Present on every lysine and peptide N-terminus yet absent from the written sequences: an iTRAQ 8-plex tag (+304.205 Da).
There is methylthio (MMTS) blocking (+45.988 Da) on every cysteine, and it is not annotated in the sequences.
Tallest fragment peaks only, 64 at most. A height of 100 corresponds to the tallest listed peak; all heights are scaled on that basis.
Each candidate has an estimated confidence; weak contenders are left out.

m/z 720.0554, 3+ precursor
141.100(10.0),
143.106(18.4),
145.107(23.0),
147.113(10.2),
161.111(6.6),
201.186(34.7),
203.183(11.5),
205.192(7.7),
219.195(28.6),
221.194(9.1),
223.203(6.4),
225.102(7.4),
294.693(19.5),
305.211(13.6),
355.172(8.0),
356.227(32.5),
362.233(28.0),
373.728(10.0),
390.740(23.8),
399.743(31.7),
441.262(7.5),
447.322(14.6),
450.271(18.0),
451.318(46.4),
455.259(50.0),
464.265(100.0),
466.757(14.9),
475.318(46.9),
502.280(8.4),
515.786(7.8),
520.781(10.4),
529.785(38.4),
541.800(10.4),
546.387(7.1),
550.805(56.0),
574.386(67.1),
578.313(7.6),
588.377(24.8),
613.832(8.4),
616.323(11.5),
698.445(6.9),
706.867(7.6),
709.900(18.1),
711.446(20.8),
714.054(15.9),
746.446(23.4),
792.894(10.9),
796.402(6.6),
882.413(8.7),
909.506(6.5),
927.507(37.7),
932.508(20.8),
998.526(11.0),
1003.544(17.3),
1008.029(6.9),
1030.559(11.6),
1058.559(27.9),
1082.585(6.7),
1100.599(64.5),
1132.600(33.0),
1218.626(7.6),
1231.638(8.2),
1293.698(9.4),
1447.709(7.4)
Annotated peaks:
y2(2+) 294.69
whole tag 305.21
b4(2+) 356.23
b1 362.23
y4(2+) 373.73
b5-18(2+) 390.74
b5(2+) 399.74
a2 447.32
y1 451.32
b6-18(2+) 455.26
b6(2+) 464.27
y6(2+) 466.76
b2 475.32
y7(2+) 502.28
b7-18(2+) 520.78
b7(2+) 529.79
y8-18(2+) 541.80
a3 546.39
y8(2+) 550.81
b3 574.39
b8(2+) 578.31
y2 588.38
b9(2+) 613.83
y9(2+) 616.32
b11(2+) 706.87
b4 711.45
prec-18(3+) 714.05
y4 746.45
y12(2+) 792.89
b6-18 909.51
y6 932.51
y7 1003.54
a7 1030.56
b7 1058.56
y8-18 1082.59
y8 1100.60
y9 1231.64
y11 1447.71
Peptide: GIVHSEMPAGEGTHK
Posterior probability: 99%
Could also be: none found
PTMs: only the fixed ones
Formula: C79[13C]14H152N26[15N]2O28S
Monoisotopic mass: 2157.1462 Da
Backbone bonds with an ion: 12 of 14
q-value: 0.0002
Measured neutral mass: 2157.144 Da

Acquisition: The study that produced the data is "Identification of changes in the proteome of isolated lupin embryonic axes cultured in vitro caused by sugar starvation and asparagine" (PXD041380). Species in the dataset: Lupinus albus and Lupinus mutabilis. Experimental condition: material: embryonic axes; time: 96 h in vitro culture; medium: Heller medium. Proteins were cut into peptides with trypsin. Acquisition was done on Q Exactive.